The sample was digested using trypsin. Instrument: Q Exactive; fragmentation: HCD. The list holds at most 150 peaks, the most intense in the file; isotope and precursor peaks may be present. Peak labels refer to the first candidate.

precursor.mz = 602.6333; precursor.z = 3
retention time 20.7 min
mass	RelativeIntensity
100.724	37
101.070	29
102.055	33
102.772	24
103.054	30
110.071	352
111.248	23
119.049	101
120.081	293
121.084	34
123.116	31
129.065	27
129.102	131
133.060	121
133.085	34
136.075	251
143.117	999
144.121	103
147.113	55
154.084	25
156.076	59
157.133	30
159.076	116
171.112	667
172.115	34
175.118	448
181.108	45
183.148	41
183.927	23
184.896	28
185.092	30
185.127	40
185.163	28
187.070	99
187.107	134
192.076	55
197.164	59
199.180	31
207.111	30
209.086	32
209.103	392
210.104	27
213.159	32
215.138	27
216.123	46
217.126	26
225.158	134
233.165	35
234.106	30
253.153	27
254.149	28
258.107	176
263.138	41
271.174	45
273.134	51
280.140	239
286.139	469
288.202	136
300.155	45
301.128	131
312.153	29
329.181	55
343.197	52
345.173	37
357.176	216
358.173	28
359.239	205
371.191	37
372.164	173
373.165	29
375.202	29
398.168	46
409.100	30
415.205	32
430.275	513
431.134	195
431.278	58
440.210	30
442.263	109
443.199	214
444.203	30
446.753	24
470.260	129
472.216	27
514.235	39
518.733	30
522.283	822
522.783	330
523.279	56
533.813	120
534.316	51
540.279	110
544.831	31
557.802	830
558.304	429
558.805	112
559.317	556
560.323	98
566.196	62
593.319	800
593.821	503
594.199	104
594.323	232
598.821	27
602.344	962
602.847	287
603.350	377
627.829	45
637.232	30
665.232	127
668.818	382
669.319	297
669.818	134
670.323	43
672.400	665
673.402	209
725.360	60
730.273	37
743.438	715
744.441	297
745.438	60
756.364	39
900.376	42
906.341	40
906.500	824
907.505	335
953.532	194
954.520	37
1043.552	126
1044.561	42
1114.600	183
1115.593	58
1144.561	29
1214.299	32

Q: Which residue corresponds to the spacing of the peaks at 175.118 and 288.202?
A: Delta = 113.084; match: leucine or isoleucine (L/I) (residue mass 113.084).

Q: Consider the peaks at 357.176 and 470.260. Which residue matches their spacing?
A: The peaks are 113.084 apart, matching leucine or isoleucine (L/I) with residue mass 113.084.

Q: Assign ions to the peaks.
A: 175.118 y1 +R; 288.202 y2 +L; 359.239 y3 +A; 430.275 y4 +A; 559.317 y5 +E; 672.400 y6 +L; 743.438 y7 +A; 906.500 y8 +Y; 1043.552 y9 +H; 522.283 y9^2+; 1114.600 y10 +A; 557.802 y10^2+; 593.319 y11^2+ +A; 668.818 y12^2+ +C(triox); 725.360 y13^2+ +I; 171.112 b2 +VA; 286.139 b3 +D; 357.176 b4 +A; 470.260 b5 +I; 900.376 b9; 271.174 y2-NH3; 143.117 a2; 329.181 a4; 442.263 a5; 157.133 internal-AI-CO; 159.076 internal-AD-CO; 181.108 internal-AH-CO; 185.127 internal-AI; 187.070 internal-AD; 209.103 internal-AH; 258.107 internal-ADA; 273.134 internal-HY-CO; 280.140 internal-AAH; 300.155 internal-DAI; 301.128 internal-HY; 371.191 internal-ADAI; 372.164 internal-AHY; 431.134 internal-C(triox)AAH; 443.199 internal-AAHY; 102.055 Imm-E; 110.071 Imm-H; 136.075 Imm-Y; 144.121 a2 iso1; 172.115 b2 iso1; 210.104 internal-AH iso1; 373.165 internal-AHY iso1; 431.278 y4 iso1; 444.203 internal-AAHY iso1; 522.783 y9^2+ iso1; 558.304 y10^2+ iso1; 558.805 y10^2+ iso2; 560.323 y5 iso1; 593.821 y11^2+ iso1; 594.323 y11^2+ iso2; 669.319 y12^2+ iso1; 669.818 y12^2+ iso2; 670.323 y12^2+ iso3; 673.402 y6 iso1; 744.441 y7 iso1; 745.438 y7 iso2; 907.505 y8 iso1; 1044.561 y9 iso1

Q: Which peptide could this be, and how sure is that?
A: VADAIC(triox)AAHYALEAALR (90%)

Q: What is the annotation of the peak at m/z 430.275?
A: The peak at m/z 430.275 is the ion y4, which here means the last 4 residues (AALR), charge 1+.

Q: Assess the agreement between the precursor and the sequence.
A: The calculated m/z is 602.6332, so the error is +0.2 ppm.

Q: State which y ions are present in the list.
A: y1, y2, y3, y4, y5, y6, y7, y8, y9, y10, y11, y12 and y13.